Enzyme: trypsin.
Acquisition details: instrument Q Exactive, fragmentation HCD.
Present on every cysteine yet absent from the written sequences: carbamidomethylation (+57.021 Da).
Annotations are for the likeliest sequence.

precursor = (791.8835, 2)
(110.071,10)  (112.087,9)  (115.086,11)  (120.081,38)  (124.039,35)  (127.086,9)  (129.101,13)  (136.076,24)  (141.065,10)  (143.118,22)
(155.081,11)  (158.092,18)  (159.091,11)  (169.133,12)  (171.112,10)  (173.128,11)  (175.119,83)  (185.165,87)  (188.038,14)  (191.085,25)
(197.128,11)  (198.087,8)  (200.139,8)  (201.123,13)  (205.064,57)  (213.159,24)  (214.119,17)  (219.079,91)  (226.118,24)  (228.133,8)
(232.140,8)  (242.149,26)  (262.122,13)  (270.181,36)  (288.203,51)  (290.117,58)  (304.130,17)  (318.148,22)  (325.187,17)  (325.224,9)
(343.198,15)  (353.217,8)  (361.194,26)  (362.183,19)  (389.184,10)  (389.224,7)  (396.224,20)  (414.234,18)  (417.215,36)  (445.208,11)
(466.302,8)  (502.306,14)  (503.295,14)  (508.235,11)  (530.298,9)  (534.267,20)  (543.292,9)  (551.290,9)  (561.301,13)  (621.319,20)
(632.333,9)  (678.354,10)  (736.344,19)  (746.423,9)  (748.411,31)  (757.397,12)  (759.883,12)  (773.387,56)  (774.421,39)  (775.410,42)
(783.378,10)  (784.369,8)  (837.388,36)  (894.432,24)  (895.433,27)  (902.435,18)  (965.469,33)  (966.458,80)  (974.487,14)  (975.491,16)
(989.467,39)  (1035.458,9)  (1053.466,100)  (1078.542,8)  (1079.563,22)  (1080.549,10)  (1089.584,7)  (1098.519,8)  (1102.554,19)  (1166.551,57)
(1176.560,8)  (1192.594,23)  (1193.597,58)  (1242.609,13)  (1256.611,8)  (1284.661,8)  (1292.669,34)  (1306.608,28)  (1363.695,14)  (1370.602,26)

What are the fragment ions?
y1 at 175.119 | y2 at 361.194 | y3 at 508.235 | y4 at 621.319 | y5 at 736.344 | y6 at 837.388 | y8 at 1053.466 | y9 at 1166.551 | y11 at 1370.602 | b2 at 213.159 | b3 at 270.181 | b4 at 417.215 | b5 at 530.298 | y1-NH3 at 158.092 | y7-CH4SO at 902.435 | y8-CH4SO at 989.467 | y8-H2O at 1035.458 | y9-CH4SO at 1102.554 | y11-CH4SO at 1306.608 | b4-CH4SO at 353.217 | b5-CH4SO at 466.302 | a2 at 185.165 | a5 at 502.306 | prec-CH4SO++ at 759.883 | prec-NH3++ at 783.378 | internal VGM[Oxidation] at 304.130 | internal GM[Oxidation]L at 318.148 | imm(R-NH3) at 112.087 | imm(W) at 159.091

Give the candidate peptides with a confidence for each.
LVGM[Oxidation]LSETDLM[Oxidation]WR
Confidence: 0.99
Other candidates: nothing close